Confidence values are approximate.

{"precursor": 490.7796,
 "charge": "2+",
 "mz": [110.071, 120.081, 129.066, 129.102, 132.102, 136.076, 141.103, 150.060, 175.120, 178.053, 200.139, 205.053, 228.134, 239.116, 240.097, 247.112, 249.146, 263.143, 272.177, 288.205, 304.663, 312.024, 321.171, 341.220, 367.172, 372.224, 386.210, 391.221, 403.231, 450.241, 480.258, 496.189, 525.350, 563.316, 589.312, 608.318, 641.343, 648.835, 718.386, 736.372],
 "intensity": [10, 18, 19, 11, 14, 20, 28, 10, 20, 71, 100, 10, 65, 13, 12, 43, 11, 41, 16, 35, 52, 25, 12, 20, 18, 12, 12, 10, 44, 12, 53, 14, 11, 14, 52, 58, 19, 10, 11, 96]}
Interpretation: HTQLQQIL [0.98]
Molecular formula: C43H73N13O13; Explained intensity: 28%; Species: Homo sapiens; Observed mass: 979.545 Da; Peptide ends: one end was not made by the enzyme
Assignments: 736.372 = b6 | 608.318 = b5 | 480.258 = b4 | 304.663 = b5^2 | 367.172 = b3 | 132.102 = y1 | 239.116 = b2 | 110.071 = immonium H

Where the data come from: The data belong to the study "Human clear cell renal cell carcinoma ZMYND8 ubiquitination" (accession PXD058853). Material from Homo sapiens was analysed. 293T cells expressing HA- or Flag-tagged ZMYND8, ubiquitin and SPOP; anti-HA/anti-Flag agarose pull-down, SDS elution, trypsin digestion; EASY-nLC 1200 reversed-phase nanoLC, Orbitrap Exploris 480, HCD MS/MS, data-dependent acquisition. Digestion of the proteins employed trypsin. Where isotope peaks gave a fragment's charge, it was converted to its singly charged m/z.